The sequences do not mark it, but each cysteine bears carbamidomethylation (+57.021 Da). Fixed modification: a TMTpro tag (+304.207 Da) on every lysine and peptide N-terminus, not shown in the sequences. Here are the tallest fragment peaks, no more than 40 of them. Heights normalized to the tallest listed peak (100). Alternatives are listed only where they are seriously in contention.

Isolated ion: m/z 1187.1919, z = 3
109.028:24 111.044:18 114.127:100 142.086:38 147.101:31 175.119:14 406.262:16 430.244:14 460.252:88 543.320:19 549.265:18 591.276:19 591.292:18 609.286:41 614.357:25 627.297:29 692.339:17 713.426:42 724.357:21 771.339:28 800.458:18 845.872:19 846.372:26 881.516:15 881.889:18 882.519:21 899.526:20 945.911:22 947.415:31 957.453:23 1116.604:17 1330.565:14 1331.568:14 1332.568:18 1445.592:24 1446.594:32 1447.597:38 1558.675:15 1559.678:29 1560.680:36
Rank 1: THAVSVSETDDY(ph)AEIIDEEDTYTMPSTR (40%) or THAVSVSETDDYAEIIDEEDTY(ph)TMPSTR (20%) or THAVSVS(ph)ETDDYAEIIDEEDTYTMPSTR (10%) or THAVSVSET(ph)DDYAEIIDEEDTYTMPSTR (10%) or something else (20%)
These differ only in where the modification sits.
Protein: Focal adhesion kinase 1 (PTK2, Q05397)
Residues: 386-413
Assignments for the first candidate: 175.119 (y1); 406.262 (b1); 460.252 (y4); 543.320 (b2); 591.292 (y5); 614.357 (b3); 692.339 (y6); 713.426 (b4); 800.458 (b5); 881.516 (b6-H2O); 899.526 (b6)

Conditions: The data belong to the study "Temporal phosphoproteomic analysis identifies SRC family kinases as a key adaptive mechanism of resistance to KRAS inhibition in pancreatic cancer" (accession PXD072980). Origin (species): Homo sapiens. The sample: strain: SW1990; material: pancreatic cancer cells. Proteins were digested with trypsin. Instrument: Orbitrap Exploris 480 (fragmentation by HCD).